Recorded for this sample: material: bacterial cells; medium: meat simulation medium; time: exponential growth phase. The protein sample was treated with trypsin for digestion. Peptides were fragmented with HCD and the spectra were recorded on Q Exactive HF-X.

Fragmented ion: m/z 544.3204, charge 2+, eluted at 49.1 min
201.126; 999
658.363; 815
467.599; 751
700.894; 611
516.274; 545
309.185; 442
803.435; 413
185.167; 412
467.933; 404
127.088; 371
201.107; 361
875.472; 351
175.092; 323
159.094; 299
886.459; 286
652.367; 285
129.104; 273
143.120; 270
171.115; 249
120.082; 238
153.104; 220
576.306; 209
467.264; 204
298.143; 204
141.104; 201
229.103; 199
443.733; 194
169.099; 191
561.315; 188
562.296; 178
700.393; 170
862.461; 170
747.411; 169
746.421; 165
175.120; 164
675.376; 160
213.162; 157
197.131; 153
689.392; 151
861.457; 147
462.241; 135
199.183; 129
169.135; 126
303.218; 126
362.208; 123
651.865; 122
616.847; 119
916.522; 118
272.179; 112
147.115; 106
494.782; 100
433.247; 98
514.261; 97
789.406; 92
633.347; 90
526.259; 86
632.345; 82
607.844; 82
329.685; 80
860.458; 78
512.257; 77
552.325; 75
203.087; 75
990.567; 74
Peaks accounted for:
y1-18: 129.10
a2: 143.12
y1: 147.12
b2-18: 153.10
b2: 171.12
y4: 362.21
y5: 433.25
y6: 562.30
y7: 675.38
y8: 746.42
y9: 803.44
y10: 916.52
Call: GLLGAIEAGGTK isolated at M+1
Assignment confidence: highly likely, 90%
Mods: none; Elemental formula: C47H83N13O16; Monoisotopic mass: 1085.6081 Da; Backbone bonds with an ion: 8 of 11